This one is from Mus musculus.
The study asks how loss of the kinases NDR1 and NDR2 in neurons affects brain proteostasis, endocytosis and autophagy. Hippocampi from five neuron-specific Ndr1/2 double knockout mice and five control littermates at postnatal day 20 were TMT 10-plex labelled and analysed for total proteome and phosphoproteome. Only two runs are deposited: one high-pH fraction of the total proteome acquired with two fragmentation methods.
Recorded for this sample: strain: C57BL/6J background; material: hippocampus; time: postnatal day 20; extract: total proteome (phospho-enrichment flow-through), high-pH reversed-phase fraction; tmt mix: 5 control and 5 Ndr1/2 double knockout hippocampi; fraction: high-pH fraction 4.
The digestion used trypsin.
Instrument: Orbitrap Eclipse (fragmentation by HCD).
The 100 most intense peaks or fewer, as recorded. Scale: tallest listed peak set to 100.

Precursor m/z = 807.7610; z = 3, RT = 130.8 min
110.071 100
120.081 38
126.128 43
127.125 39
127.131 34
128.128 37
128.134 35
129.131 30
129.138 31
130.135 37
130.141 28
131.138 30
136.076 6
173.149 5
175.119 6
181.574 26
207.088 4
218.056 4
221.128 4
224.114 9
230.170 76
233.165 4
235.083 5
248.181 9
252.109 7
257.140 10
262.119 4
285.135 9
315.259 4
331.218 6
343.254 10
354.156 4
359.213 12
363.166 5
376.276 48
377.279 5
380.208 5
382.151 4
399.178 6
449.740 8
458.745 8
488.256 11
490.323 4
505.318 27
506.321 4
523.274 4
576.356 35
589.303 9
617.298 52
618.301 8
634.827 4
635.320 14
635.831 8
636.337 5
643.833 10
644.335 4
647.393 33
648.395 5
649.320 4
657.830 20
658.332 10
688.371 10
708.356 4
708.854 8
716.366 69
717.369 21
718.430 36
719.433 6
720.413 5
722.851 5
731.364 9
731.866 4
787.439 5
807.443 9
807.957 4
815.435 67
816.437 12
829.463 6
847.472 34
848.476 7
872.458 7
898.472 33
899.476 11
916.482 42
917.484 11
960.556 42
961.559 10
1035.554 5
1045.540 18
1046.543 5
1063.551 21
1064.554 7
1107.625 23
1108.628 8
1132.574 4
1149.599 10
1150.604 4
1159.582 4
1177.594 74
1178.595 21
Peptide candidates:
- [TMT6plex]-EEEVVTFNHFLEAAAEK[TMT6plex] [99%]
Mods: a TMT 6/10/11-plex tag on the N-terminus and a TMT 6/10/11-plex tag on K17
Chemical formula: C104[13C]8H171N23[15N]2O34
Theoretical neutral mass: 2420.2629 Da
Precursor error: -0.7 ppm
Bond coverage: 16 of 16
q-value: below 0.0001
Order not fixed by the main ion series: none
Peak annotations: {"110.071": "immonium H", "120.081": "immonium F", "126.128": "reporter", "127.125": "reporter", "127.131": "reporter", "128.128": "reporter", "128.134": "reporter", "129.131": "reporter", "129.138": "reporter", "130.135": "reporter", "130.141": "reporter", "131.138": "reporter", "224.114": "NH-28 internal", "230.170": "cleaved tag", "252.109": "NH internal", "257.140": "HF-28 internal", "262.119": "FN internal", "285.135": "HF internal", "331.218": "a(1)", "359.213": "b(1)", "363.166": "TFN internal", "376.276": "y(1)", "377.279": "y(1) M+1", "399.178": "FNH internal", "488.256": "b(2)", "505.318": "y(2)", "506.321": "y(2) M+1", "576.356": "y(3)", "589.303": "a(3)", "617.298": "b(3)", "618.301": "b(3) M+1", "647.393": "y(4)", "648.395": "y(4) M+1", "649.320": "b(9)-17^2+", "657.830": "b(9)^2+", "658.332": "b(9)^2+ M+1", "688.371": "a(4)", "716.366": "b(4)", "717.369": "b(4) M+1", "718.430": "y(5)", "719.433": "y(5) M+1", "722.851": "b(10)-17^2+", "731.364": "b(10)^2+", "731.866": "b(10)^2+ M+1", "787.439": "a(5)", "815.435": "b(5)", "816.437": "b(5) M+1", "829.463": "y(6)-18", "847.472": "y(6)", "848.476": "y(6) M+1", "898.472": "b(6)-18", "899.476": "b(6)-18 M+1", "916.482": "b(6)", "917.484": "b(6) M+1", "960.556": "y(7)", "961.559": "y(7) M+1", "1035.554": "a(7)", "1045.540": "b(7)-18", "1046.543": "b(7)-18 M+1", "1063.551": "b(7)", "1064.554": "b(7) M+1", "1107.625": "y(8)", "1108.628": "y(8) M+1", "1149.599": "a(8)", "1150.604": "a(8) M+1", "1159.582": "b(8)-18", "1177.594": "b(8)", "1178.595": "b(8) M+1"}